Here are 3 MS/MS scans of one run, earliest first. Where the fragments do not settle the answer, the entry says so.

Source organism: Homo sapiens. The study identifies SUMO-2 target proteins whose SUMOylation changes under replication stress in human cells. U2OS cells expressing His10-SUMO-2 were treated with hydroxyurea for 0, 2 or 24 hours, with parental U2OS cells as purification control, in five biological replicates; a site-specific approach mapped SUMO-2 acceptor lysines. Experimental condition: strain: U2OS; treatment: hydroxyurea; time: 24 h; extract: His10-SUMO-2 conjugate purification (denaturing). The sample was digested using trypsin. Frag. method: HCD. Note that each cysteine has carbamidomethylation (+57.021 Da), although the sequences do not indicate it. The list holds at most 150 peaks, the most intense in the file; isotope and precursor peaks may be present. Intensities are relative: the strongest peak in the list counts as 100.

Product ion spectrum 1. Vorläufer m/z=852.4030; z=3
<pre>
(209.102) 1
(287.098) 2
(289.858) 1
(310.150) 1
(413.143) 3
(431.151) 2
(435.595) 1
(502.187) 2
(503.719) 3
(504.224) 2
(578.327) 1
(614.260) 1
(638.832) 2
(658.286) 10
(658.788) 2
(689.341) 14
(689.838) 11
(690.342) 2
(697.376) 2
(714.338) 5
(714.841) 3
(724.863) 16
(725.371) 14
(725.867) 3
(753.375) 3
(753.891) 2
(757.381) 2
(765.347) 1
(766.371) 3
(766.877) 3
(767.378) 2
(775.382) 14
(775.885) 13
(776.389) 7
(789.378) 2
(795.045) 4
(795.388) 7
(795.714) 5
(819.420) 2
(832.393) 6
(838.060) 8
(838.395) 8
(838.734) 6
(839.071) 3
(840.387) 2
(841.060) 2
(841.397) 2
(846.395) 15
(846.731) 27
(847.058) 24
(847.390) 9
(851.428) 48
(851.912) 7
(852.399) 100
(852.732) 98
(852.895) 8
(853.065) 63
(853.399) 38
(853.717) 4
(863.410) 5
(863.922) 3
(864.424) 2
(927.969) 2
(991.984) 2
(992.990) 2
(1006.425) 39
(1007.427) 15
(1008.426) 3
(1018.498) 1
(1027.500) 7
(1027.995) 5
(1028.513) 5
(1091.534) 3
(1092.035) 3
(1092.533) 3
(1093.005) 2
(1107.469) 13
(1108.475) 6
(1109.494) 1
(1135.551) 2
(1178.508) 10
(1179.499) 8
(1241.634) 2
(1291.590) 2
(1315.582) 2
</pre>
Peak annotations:
ion	m/z
y9	1006.43
y9++	503.72
y10 +T	1107.47
y11 +A	1178.51
y12 +H	1315.58
y12++	658.29
y14++ +TI	765.35
y16++ +PV	863.41
y18++ +EK	991.98
y19++ +A	1027.50
y21++ +GA	1091.53
y23+++ +NS	795.05
b2 +(carb)-EN	287.10
b4 +SG	431.15
b5 +A	502.19
b13++	689.34
b14++ +A	724.86
b15++ +T	775.38
y19-H2O++	1018.50
b4-H2O	413.14
b15-H2O++	766.37
parent-H2O+++	846.40
parent-NH3+++	846.73
parent+++	852.40
int(HA)	209.10
int(HAT)	310.15
y9++ 13C	504.22
y12++ 13C	658.79
b13++ 13C	689.84
b13++ 13C2	690.34
b14++ 13C	725.37
b14++ 13C2	725.87
b15-H2O++ 13C	766.88
b15-H2O++ 13C2	767.38
b15++ 13C	775.89
b15++ 13C2	776.39
parent+++ 13C	852.73
parent+++ 13C2	853.07
parent+++ 13C3	853.40
y9 13C	1007.43
y9 13C2	1008.43
y19++ 13C	1028.00
y21++ 13C	1092.04
y21++ 13C2	1092.53
y10 13C	1108.48
Peptide candidates:
#1 (carb)-ENSGAAEKPVTIHATPEGTSEACR [90%]
PTMs: carbamylation on the N-terminus; Chemical formula: C103H167N33O41S; Calculated mass: 2554.1718 Da; Bond coverage: 12 of 23; Protein: Insulin-like growth factor 2 mRNA-binding protein 2 (IGF2BP2, Q9Y6M1); Protein positions: 233-256

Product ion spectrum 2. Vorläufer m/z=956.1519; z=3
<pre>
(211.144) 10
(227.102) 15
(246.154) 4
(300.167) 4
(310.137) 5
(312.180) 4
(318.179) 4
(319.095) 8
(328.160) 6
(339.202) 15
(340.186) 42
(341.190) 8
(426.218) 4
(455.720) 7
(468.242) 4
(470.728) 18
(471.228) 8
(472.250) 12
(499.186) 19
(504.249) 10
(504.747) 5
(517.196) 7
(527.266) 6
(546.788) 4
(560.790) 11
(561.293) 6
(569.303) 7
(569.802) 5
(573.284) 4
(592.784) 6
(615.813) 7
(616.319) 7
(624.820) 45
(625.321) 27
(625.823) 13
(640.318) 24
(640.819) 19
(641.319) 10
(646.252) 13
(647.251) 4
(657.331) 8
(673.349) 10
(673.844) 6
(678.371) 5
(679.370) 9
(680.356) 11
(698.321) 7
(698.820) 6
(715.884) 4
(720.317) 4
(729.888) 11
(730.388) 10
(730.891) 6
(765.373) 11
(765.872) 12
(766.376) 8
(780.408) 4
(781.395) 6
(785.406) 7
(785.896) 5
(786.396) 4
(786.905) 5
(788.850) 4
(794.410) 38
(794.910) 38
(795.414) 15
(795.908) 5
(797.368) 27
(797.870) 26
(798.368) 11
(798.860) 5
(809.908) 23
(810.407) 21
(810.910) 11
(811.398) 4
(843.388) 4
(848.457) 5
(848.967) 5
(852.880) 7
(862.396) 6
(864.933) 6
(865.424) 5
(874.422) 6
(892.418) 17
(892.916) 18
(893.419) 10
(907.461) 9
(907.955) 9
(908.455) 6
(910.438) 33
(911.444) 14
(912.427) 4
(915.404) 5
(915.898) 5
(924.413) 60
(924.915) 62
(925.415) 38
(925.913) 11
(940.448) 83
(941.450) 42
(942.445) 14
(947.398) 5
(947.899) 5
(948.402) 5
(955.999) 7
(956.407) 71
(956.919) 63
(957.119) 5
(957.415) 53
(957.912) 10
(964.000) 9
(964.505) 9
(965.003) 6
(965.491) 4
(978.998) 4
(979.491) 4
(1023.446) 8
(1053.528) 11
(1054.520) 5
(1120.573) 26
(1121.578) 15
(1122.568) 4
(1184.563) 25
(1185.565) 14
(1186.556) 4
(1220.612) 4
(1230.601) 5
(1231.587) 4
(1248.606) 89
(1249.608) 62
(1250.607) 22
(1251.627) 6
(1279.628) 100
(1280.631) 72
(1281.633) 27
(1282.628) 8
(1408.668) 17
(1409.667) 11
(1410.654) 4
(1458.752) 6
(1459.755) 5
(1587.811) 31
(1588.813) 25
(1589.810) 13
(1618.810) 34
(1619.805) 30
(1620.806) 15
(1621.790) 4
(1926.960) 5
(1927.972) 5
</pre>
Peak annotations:
ion	m/z
y2 +AR	246.15
y4 +PE	472.25
y6 +GQ	657.33
y8 +GE	843.39
y9 +P	940.45
y9++	470.73
y10 +L	1053.53
y10++	527.27
y12 +PE	1279.63
y12++	640.32
y13 +E	1408.67
y15 +PL	1618.81
y15++	809.91
y18++ +PIQ	979.00
b7	781.40
b8 +E	910.44
b8++	455.72
b9++ +P	504.25
b10 +I	1120.57
b10++	560.79
b11++ +Q	624.82
b12++ +P	673.35
b13++ +L	729.89
b14 +E	1587.81
b14++	794.41
b16++ +PE	907.46
b17++ +L	964.00
y16-H2O++	864.93
b8-H2O	892.42
b11-H2O++	615.81
b14-H2O++	785.41
b14-NH3++	785.90
int(PI)	211.14
int(EP)	227.10
int(PIQ)	339.20
int(EPI)	340.19
int(EPIQ)	468.24
int(PLEPEL)	679.37
int(EPI) 13C	341.19
y9++ 13C	471.23
b9++ 13C	504.75
b10++ 13C	561.29
b11-H2O++ 13C	616.32
b11++ 13C	625.32
b11++ 13C2	625.82
y12++ 13C	640.82
y12++ 13C2	641.32
b13++ 13C	730.39
b13++ 13C2	730.89
b14-NH3++ 13C	786.40
b14++ 13C	794.91
b14++ 13C2	795.41
y15++ 13C	810.41
y15++ 13C2	810.91
b8-H2O 13C	893.42
b16++ 13C	907.96
b16++ 13C2	908.46
b8 13C	911.44
y9 13C	941.45
y9 13C2	942.45
b17++ 13C	964.51
b17++ 13C2	965.00
b10 13C	1121.58
y12 13C	1280.63
y12 13C2	1281.63
y12 13C3	1282.63
y13 13C	1409.67
b14 13C	1588.81
b14 13C2	1589.81
y15 13C	1619.81
y15 13C2	1620.81
Peptide candidates:
#1 ERGHTVTEPIQPLEPELPGEGQPEAR [99%]
PTMs: none; Chemical formula: C123H196N36O43; Calculated mass: 2865.4257 Da; Bond coverage: 14 of 25; Protein: DNA-directed RNA polymerase I subunit RPA34 (POLR1G, O15446); Protein positions: 429-454

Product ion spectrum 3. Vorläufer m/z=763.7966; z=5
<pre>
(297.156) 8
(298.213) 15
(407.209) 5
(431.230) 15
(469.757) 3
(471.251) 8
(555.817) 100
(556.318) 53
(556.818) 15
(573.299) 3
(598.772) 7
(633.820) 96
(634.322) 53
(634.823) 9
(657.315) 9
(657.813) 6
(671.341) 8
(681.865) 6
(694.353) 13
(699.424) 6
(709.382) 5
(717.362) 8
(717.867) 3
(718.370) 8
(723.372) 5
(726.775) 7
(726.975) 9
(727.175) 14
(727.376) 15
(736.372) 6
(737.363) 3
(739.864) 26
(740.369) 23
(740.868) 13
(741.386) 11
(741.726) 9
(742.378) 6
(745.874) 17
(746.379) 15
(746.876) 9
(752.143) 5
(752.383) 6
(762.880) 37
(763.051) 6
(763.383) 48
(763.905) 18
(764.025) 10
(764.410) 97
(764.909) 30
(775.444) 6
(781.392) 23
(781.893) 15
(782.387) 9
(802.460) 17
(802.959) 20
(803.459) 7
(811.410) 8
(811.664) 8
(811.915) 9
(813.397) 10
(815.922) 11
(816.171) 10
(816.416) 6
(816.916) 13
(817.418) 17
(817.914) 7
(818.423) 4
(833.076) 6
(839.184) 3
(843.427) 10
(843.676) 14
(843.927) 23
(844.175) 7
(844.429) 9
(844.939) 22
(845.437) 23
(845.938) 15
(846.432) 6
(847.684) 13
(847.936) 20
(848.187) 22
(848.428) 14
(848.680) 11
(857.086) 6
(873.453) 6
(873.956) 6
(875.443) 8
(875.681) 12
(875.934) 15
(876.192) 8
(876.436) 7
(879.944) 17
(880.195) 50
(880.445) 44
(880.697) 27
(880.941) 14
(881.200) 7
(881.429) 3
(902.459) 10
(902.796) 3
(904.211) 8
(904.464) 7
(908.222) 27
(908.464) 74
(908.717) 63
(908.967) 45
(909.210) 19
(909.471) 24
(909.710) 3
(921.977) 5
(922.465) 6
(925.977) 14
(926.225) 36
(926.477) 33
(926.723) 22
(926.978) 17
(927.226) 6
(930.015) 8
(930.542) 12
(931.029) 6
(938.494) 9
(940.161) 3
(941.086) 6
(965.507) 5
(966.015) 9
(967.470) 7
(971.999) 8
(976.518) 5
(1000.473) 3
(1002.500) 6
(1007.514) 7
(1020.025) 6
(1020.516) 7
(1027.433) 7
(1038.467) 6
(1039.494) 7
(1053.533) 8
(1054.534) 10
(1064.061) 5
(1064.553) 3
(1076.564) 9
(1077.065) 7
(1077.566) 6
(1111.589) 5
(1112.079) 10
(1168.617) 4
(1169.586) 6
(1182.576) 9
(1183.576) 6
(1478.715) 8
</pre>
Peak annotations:
ion	m/z
y6	775.44
y7 +Y	938.49
y7++	469.76
y8 +D	1053.53
y9 +E	1182.58
y12 +PAQ	1478.72
y12++	739.86
y17+++	671.34
y19++ +PL	1111.59
y19+++	741.39
y30^5	726.78
b3 +LAL	298.21
b18+++	709.38
b19++ +P	1112.08
b20++ +L	1168.62
b18-H2O++	1054.53
y30^5 13C	726.98
y30^5 13C2	727.18
y30^5 13C3	727.38
y12++ 13C	740.37
y12++ 13C2	740.87
y19+++ 13C	741.73
y9 13C	1183.58
Peptide candidates:
#1 LALEQQQWLHAHHPLHSVPLPAQEDYYSHLKK with an M+1 precursor [70%]
#2 LALEQQ(deam)QWLHAHHPLHSVPLPAQEDYYSHLKK [5%]
#3 LALEQQQ(deam)WLHAHHPLHSVPLPAQEDYYSHLKK [5%]
#4 LALEQ(deam)QQWLHAHHPLHSVPLPAQEDYYSHLKK [5%]
Protein: Atrophin-1 (ATN1, P54259); Protein positions: 1153-1184